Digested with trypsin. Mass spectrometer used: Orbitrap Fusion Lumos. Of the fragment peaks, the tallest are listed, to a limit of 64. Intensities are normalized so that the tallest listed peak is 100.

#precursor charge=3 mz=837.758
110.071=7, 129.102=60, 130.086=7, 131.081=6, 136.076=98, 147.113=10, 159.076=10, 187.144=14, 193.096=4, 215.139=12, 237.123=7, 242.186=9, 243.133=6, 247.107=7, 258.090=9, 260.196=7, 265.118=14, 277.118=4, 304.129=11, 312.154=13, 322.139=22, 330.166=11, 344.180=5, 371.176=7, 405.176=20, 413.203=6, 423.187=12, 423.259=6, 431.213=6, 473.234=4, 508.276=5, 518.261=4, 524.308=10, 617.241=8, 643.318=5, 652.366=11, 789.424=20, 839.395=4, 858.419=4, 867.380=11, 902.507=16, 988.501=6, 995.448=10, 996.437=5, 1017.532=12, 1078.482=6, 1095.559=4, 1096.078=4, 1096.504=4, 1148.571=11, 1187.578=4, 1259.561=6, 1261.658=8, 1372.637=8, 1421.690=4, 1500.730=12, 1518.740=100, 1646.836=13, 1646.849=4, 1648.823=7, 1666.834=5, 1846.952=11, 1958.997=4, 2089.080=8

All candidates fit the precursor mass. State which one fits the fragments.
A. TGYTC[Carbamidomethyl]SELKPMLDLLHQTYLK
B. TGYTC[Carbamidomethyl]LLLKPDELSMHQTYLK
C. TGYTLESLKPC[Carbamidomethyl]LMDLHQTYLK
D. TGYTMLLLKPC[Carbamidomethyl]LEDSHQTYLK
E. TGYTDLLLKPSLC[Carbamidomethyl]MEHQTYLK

Answer: C
Compare the matched b and y ions: 12 for A, 11 for B, 20 for C, 11 for D and 11 for E.

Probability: 99%
Peak identities: immonium H = 110.07, y1-H2O = 129.10, y1-NH3 = 130.09, a2 = 131.08, immonium Y = 136.08, y1 = 147.11, b2 = 159.08, internal-TL-CO = 187.14, internal-TL = 215.14, internal-YT-CO = 237.12, y2-H2O = 242.19, internal-LE = 243.13, internal-YT-H2O = 247.11, internal-PC[Carbamidomethyl] = 258.09, y2 = 260.20, internal-YT = 265.12, b3-H2O = 304.13, internal-LES-H2O = 312.15, b3 = 322.14, internal-LES = 330.17, internal-TLE = 344.18, internal-PC[Carbamidomethyl]L = 371.18, b4-H2O = 405.18, b4 = 423.19, y3 = 423.26, internal-TLES = 431.21, b5-H2O = 518.26, y4 = 524.31, internal-PC[Carbamidomethyl]LMD = 617.24, y5 = 652.37, y6 = 789.42, y7 = 902.51, y16^2+ = 988.50, y8 = 1017.53, y18^2+ = 1095.56, y9 = 1148.57, y10 = 1261.66, y11 = 1421.69, y12-H2O = 1500.73, y12 = 1518.74, y13 = 1646.84, y15 = 1846.95, y17 = 2089.08